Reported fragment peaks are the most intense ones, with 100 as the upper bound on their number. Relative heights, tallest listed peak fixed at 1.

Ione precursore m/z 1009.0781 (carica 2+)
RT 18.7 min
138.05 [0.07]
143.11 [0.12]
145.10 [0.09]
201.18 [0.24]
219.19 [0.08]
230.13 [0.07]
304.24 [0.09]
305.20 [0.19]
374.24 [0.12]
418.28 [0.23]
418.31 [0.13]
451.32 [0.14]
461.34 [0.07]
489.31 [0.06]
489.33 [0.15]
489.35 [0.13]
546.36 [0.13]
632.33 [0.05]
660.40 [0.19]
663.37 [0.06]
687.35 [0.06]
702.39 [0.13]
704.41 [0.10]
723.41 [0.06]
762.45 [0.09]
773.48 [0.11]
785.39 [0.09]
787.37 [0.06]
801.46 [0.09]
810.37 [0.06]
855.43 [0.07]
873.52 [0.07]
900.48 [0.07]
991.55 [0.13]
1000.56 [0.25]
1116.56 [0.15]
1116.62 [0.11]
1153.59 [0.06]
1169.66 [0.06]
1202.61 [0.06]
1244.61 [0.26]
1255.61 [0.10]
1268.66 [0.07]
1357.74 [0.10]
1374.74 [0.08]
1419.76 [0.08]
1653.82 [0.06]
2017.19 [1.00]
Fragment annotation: y7+ 702.39, y8+ 801.46, y12+ 1116.56, y13+ 1244.61, y14+ 1357.74, b2+ 489.33, b3+ 546.36, b4+ 660.40, b5+ 773.48, a2+ 461.34, parent-NH3++ 1000.56
Best hit: [iTRAQ8plex]-LAGNIQGGSNVNLAAASR
Probability: 90%
Also possible: none
PTMs: an iTRAQ 8-plex tag on the N-terminus | Precursor error: +19.7 ppm | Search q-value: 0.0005 | Order taken from the database: L1-A2, G7-N10, N12-R18

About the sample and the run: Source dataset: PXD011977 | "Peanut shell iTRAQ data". The sample comes from Arachis hypogaea. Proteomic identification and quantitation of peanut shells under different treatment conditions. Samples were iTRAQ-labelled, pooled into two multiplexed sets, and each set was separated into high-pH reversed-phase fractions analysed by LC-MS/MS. Experimental condition: run type: fraction series; material: shell; extract: high-pH reversed-phase peptide fraction; itraq channels: mixed treatment conditions. Peptides were produced with trypsin as the protease. Spectra were acquired on TripleTOF 5600.